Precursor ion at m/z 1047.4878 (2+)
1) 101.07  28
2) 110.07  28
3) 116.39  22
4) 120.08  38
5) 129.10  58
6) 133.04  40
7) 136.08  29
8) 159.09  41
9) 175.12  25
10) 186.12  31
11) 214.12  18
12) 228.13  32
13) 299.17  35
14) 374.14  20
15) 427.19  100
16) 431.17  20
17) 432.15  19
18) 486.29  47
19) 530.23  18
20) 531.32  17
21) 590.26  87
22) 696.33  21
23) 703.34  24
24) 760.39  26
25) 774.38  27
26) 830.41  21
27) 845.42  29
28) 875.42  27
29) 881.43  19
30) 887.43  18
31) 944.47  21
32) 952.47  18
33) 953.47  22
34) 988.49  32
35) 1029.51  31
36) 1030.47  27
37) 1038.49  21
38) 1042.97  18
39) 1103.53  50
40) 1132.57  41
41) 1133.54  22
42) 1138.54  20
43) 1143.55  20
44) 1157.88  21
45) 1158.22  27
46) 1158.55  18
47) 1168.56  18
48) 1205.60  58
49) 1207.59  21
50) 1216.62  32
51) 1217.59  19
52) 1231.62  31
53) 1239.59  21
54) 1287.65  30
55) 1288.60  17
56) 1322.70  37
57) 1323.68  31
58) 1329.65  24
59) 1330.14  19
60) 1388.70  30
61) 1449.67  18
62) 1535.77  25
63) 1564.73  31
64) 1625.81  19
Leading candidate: NVC(+57.02)GVDSMVSTVAAIYPSSH
ID confidence: confident
Modifications: carbamidomethylation on C3
Molecular formula: C88H140N24O31S2
Calculated mass: 2092.9558 Da
Bonds covered: 12 of 19
Residues whose order the peaks leave open: N1-V2, D6-M8, S10-T11, P17-H20
Peak annotations: 427.19 y4; 590.26 y5; 703.34 y6; 774.38 y7; 845.42 y8; 944.47 y9; 1132.57 y11; 1231.62 y12; 1564.73 y15; 214.12 b2; 374.14 b3; 431.17 b4; 530.23 b5; 186.12 a2; 1038.49 prec-H2O^2; 110.07 immonium H; 133.04 immonium C(cam); 136.08 immonium Y

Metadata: Recorded for this sample: material: tempeh; extract: SDS lysate, S-Trap tryptic peptides. The proteins underwent trypsin digestion. Instrument = Orbitrap Exploris 480; fragmentation = HCD.